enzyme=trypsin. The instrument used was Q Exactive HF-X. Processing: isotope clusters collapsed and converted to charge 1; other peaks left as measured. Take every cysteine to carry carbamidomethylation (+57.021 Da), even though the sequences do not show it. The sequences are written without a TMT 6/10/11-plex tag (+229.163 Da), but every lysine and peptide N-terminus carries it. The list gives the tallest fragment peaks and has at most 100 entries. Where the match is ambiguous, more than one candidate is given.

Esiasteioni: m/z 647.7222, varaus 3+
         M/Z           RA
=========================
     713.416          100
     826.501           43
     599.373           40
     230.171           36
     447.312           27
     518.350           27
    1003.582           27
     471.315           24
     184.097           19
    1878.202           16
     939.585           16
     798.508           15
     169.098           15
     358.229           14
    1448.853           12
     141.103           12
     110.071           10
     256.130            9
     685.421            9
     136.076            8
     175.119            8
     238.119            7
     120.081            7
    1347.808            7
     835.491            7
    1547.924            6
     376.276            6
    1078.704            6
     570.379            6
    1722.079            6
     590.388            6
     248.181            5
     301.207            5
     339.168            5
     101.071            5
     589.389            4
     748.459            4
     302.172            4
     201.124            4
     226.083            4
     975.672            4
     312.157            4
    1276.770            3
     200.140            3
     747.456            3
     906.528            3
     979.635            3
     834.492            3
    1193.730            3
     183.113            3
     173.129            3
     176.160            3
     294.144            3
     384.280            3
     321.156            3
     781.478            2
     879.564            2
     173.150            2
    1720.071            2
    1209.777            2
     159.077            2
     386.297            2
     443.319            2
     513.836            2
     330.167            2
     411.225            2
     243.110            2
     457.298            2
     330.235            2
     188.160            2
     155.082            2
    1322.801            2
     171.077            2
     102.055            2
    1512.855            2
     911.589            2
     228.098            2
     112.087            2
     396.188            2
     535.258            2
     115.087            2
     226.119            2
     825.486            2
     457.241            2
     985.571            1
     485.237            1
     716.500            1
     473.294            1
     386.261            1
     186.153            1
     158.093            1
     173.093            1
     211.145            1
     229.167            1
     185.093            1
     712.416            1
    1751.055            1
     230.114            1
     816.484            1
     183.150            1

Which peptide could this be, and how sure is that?
GALQNIIPASTGAAKA
Confidence in the match: 99%

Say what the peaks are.
y2 = 447.31, y3 = 518.35, y4 = 589.39, y6 = 747.46, y7 = 834.49, b2 = 358.23, b3 = 471.32, b4 = 599.37, b5 = 713.42, b6 = 826.50, b7 = 939.59, y7-H2O = 816.48, a2 = 330.24, a3 = 443.32, a5 = 685.42, a6 = 798.51, a7 = 911.59, int PA-CO = 141.10, int AS = 159.08, int PA = 169.10, int IP-CO = 183.15, int IP = 211.15, int TGA = 230.11, int PAS-H2O = 238.12, int QN = 243.11, int PAS = 256.13, int PASTGA = 485.24, imm(Q) = 101.07, whole tag = 230.17

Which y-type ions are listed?
y2, y3, y4, y6 and y7.